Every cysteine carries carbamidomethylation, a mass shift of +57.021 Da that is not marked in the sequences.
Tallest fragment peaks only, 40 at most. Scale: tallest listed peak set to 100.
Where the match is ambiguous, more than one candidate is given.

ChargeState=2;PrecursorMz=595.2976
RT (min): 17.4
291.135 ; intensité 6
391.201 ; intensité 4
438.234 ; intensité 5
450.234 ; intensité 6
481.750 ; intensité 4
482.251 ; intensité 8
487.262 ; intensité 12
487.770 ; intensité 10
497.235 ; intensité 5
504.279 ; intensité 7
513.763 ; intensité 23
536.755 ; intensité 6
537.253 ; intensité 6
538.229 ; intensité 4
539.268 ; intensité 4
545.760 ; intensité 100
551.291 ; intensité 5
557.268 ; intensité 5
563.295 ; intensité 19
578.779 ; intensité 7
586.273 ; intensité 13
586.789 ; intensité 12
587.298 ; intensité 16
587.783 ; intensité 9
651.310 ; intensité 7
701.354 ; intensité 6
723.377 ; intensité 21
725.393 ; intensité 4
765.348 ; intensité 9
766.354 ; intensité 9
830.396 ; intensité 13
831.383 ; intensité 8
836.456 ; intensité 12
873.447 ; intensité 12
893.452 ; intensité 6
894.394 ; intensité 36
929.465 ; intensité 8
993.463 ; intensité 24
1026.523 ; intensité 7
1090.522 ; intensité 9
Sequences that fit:
#1 VPVENM(ox)LSER (0.99)
Modified residues: oxidation on M6; Formula: C49H84N14O18S; Calculated mass: 1188.5809 Da; Precursor mass error: -0.2 ppm; Intensity explained: 61%; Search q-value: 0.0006; Measured neutral mass: 1188.581 Da
Fragment annotation: 497.235 -> y8++; 504.279 -> y4; 513.763 -> y9-CH4SO++; 536.755 -> y9-H2O++; 537.253 -> y9-NH3++; 545.760 -> y9++; 563.295 -> p-CH4SO++; 586.789 -> p-NH3++; 651.310 -> y5; 701.354 -> y6-CH4SO; 765.348 -> y6; 830.396 -> y7-CH4SO; 894.394 -> y7; 929.465 -> y8-CH4SO; 993.463 -> y8; 1026.523 -> y9-CH4SO; 1090.522 -> y9

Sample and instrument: Organism of origin: Flavobacterium sp. F52. The sample: strain: DSM2064 (UW101); material: whole cells; medium: minimal A medium with xyloglucan. The digest was prepared with trypsin. Data were collected on Orbitrap Fusion.